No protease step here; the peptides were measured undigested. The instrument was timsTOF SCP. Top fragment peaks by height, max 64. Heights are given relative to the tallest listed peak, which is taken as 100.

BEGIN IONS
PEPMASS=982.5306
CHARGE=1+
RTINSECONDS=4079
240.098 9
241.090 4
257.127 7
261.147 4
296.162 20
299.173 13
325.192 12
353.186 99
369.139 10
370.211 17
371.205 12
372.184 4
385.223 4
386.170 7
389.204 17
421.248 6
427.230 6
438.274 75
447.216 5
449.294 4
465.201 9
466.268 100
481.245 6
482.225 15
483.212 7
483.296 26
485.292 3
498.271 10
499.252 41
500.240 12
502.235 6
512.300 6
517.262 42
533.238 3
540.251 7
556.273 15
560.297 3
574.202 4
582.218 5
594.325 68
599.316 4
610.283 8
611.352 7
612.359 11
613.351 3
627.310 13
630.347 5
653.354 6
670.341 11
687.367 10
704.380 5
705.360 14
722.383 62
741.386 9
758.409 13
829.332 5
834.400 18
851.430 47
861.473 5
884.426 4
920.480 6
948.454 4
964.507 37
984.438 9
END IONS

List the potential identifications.
(-17.03)-QLAGLQQEL (very strong, 99%)

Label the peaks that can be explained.
  257.13 internal QQ
  261.15 y2
  296.16 b3
  299.17 internal GLQ
  325.19 a4
  353.19 b4
  370.21 internal LQQ
  386.17 internal QQE
  389.20 y3
  427.23 internal GLQQ
  438.27 a5
  466.27 b5
  499.25 y4-H2O
  500.24 y4-NH3
  517.26 y4
  594.33 b6
  630.35 y5
  670.34 y6-NH3
  687.37 y6
  704.38 b7-H2O
  705.36 b7-NH3
  722.38 b7
  741.39 y7-NH3
  758.41 y7
  834.40 b8-NH3
  851.43 b8
  964.51 p-H2O

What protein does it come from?
SUN domain-containing protein 2 (SUN2, Q9UH99), residues 417 to 425.

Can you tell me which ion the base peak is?
Ion b5 is the peak at m/z 466.268: the first 5 residues (QLAGL), charge 1+.